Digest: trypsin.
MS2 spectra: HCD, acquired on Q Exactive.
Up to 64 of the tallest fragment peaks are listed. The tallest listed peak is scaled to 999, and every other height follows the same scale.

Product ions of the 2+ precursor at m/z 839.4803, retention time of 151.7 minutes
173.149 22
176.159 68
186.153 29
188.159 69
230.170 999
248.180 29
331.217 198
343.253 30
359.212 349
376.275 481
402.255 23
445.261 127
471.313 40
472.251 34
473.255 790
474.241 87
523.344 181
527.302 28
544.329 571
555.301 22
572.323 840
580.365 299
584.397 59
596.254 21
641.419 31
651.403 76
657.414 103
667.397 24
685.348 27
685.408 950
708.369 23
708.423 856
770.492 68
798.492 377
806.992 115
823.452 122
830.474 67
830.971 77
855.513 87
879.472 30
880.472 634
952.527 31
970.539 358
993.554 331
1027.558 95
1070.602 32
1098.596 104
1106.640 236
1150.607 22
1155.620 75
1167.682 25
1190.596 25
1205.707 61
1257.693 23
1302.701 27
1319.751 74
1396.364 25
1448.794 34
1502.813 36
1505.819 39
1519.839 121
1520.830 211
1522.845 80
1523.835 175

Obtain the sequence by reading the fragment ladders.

Precursor record: m/z 839.4803 | charge 2+ | neutral mass 1676.946 Da.

y ions: C-terminus first, starting mass water plus a proton (19.018):
y1 376.275: +357.257 = K(+229.16)
y2 523.344: +147.069 = F
y3 580.365: +57.021 = G
y4 651.403: +71.038 = A
y5 708.423: +57.020 = G
y6 823.452: +115.029 = D
y7 880.472: +57.020 = G
y8 993.554: +113.082 = L/I
y9 1106.640: +113.086 = L/I
y10 1205.707: +99.067 = V
y11 1319.751: +114.044 = N
Between the last y ion and the whole peptide (MH+): 358.20 = E with the terminal +229.16

In the b series, reading runs from the N-terminus and begins at a proton (1.007):
b1 359.212: +358.205 = E with the terminal +229.16
b2 473.255: +114.043 = N
b3 572.323: +99.068 = V
b4 685.408: +113.085 = L/I
b5 798.492: +113.084 = L/I
b6 855.513: +57.021 = G
b7 970.539: +115.026 = D
b8 1027.558: +57.019 = G
b9 1098.596: +71.038 = A
b10 1155.620: +57.024 = G
Remaining mass between the last b ion and MH+ - H2O: 504.32 = perhaps F + K(+229.16) (order unknown)

The peptide [TMT6plex]-ENVLIGDGAGFK[TMT6plex] is the match, with a theoretical mass of 1676.950 Da. These steps cannot tell L from I.

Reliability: 0.99
Annotation: 376.28: y1, 523.34: y2, 580.37: y3, 651.40: y4, 708.42: y5, 823.45: y6, 880.47: y7, 993.55: y8, 1106.64: y9, 1205.71: y10, 1319.75: y11, 359.21: b1, 473.26: b2, 572.32: b3, 685.41: b4, 798.49: b5, 855.51: b6, 970.54: b7, 1027.56: b8, 1098.60: b9, 1155.62: b10, 555.30: b3-NH3, 667.40: b4-H2O, 952.53: b7-H2O, 331.22: a1, 445.26: a2, 544.33: a3, 657.41: a4, 770.49: a5, 1070.60: a9, 830.47: precursor-H2O++, 830.97: precursor-NH3++, 230.17: tag ion